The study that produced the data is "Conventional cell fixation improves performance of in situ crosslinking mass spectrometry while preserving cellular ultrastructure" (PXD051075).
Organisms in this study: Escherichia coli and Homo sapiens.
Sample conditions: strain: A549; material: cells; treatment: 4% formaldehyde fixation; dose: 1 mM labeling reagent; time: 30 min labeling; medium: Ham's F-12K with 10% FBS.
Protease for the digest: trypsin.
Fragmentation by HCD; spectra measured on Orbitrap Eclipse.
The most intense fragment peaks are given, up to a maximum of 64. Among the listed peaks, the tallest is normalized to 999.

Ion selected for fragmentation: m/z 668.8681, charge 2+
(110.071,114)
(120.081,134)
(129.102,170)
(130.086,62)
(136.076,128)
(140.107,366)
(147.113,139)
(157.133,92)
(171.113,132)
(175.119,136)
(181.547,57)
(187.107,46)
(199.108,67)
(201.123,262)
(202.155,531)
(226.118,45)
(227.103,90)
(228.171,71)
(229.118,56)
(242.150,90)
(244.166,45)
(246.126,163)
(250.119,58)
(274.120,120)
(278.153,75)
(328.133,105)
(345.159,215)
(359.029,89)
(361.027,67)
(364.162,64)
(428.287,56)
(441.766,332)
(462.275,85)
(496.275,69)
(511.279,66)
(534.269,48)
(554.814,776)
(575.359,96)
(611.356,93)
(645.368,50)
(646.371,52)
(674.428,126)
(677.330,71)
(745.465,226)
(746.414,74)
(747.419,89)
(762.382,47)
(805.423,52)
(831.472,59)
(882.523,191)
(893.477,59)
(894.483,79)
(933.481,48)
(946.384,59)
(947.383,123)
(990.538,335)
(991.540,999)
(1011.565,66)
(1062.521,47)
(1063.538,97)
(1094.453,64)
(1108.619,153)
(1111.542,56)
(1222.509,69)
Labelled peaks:
y1: 147.113
y2: 278.153
y3: 462.275
y4: 575.359
y5: 674.428
y6: 745.465
y7: 882.523
y7²⁺: 441.766
y8: 1011.565
y9: 1108.619
y9²⁺: 554.814
y10²⁺: 611.356
b2: 229.118
b7: 762.382
y1-H2O: 129.102
y1-NH3: 130.086
a2: 201.123
int(PEH): 364.162
int(PEHAV): 534.269
imm(H): 110.071
Best hit: DLPEHAVLK(prop)MK
ID confidence: strong
Explained intensity: 37%; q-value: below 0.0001; From protein: Heterogeneous nuclear ribonucleoprotein U (HNRNPU, Q00839); Residues: 627-637; Observed mass: 1335.722 Da; Order taken from the database: none